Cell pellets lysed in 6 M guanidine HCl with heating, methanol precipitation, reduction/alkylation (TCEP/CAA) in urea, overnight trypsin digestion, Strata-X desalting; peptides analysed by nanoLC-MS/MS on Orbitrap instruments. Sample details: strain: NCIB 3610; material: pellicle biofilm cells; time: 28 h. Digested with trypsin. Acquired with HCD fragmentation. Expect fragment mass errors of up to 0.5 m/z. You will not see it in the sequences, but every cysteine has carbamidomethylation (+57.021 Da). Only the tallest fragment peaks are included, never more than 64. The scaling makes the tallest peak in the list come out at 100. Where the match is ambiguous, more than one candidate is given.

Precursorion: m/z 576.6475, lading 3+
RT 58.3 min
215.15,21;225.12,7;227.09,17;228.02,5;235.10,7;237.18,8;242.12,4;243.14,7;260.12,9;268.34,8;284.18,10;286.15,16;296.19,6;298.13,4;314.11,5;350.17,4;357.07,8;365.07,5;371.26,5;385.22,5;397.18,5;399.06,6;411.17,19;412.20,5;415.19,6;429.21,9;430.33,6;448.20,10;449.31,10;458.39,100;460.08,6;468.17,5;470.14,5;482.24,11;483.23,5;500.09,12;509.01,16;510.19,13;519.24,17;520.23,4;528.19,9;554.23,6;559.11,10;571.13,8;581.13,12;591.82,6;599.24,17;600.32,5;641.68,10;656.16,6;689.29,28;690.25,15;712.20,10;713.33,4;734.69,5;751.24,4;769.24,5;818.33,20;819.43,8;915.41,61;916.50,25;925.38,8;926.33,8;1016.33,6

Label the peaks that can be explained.
y9²⁺ at 458.39, y9 at 915.41, y7 at 689.29, y9 13C at 916.50, a2 or b4²⁺ at 215.15, y8 at 818.33, b4-H2O at 411.17, b6 at 599.24, y5 at 519.24, a3 at 286.15, y10²⁺ at 509.01, y7 13C at 690.25, b6-H2O at 581.13, y4 at 448.20, b7 at 712.20, b4 at 429.21, b5 at 528.19, y2 at 260.12, y8 13C at 819.43, b3-H2O at 296.19, b4-H2O 13C at 412.20, b6 13C at 600.32, b3 at 314.11, b7 13C at 713.33, y2-H2O at 242.12

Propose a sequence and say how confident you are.
ELADVALTPEGLAGMIK, high

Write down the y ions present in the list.
y2, y4, y5, y7, y8, y9 and y10.

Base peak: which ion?
You are looking at y9²⁺ at m/z 458.39, which corresponds to the last 9 residues (PEGLAGMIK), charge 2+.

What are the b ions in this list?
b3, b4, b5, b6 and b7.